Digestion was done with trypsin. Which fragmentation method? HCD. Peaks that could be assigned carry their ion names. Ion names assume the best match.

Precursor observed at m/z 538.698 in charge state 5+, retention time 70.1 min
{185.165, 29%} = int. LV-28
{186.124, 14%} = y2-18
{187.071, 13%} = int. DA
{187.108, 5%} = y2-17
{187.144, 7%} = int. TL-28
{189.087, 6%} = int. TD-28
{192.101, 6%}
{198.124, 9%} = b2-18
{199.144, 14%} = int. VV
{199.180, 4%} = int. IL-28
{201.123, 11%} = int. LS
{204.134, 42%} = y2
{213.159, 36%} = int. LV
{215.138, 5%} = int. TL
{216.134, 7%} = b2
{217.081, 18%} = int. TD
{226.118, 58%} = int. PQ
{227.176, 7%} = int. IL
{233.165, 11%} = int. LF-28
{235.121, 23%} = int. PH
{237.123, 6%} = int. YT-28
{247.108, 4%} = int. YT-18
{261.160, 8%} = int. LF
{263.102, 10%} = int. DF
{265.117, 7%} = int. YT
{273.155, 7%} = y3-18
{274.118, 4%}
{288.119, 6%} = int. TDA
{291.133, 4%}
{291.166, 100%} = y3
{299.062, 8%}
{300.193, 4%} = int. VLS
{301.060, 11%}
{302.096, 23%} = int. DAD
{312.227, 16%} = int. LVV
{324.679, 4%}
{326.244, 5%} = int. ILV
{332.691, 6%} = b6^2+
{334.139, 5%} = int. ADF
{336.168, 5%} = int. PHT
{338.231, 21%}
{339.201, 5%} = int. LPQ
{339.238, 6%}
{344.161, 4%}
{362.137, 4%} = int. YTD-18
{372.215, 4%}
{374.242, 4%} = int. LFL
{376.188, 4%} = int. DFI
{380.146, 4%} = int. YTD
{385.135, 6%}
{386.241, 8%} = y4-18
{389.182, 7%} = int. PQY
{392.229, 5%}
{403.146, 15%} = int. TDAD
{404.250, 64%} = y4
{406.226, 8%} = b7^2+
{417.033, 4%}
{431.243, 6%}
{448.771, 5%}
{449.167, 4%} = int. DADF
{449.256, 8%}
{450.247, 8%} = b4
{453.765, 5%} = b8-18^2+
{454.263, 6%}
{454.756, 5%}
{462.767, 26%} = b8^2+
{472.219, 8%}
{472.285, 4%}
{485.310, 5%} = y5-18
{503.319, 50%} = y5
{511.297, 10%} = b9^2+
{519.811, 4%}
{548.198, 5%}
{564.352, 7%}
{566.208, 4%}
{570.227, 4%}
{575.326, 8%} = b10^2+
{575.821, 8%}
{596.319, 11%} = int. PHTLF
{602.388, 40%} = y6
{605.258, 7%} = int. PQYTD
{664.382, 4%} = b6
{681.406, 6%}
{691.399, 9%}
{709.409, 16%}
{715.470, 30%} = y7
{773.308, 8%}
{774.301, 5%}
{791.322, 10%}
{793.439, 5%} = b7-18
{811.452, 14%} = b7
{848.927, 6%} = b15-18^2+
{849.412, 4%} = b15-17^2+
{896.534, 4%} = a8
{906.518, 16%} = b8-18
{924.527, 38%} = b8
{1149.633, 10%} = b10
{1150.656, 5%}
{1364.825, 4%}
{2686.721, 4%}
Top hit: SKPHTLFLPQYTDADFILVVLSGK, probability 50%; else SKPHTIFLPQYTDADFILVVLSGK, probability 50%
The I/L forms fit the peaks equally well.
Precursor neutral mass: 2688.454 Da